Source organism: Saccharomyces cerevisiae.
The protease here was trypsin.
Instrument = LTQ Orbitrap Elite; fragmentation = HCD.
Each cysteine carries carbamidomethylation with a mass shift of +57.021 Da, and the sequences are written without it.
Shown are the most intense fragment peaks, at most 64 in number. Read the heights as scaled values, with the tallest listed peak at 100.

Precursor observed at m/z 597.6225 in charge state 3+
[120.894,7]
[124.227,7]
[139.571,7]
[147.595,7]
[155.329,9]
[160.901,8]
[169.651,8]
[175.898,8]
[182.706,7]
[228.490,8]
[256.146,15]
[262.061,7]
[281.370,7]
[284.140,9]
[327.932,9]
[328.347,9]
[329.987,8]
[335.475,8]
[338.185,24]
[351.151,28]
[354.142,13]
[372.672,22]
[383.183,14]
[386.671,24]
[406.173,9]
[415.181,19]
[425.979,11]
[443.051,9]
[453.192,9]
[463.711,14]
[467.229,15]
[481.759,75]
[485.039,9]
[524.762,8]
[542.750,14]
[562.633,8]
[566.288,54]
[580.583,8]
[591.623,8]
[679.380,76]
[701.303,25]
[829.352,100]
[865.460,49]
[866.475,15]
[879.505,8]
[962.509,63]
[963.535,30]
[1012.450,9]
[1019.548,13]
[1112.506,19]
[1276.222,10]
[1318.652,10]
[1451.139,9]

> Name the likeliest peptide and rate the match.
TDHISM[+15.9949]AGPWLK[+100.0160]YR
How sure: 0.90

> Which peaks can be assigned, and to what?
internal PW-CO 256.146, internal PW 284.140, y2 338.185, b6^2 351.151, b3 354.142, b7^2 386.671, b8-H2O^2 406.173, b8^2 415.181, b9^2 463.711, b4 467.229, y6^2 481.759, y3 566.288, prec-H2O^3 591.623, y4 679.380, b6 701.303, b8 829.352, y5 865.460, y6 962.509, y7 1019.548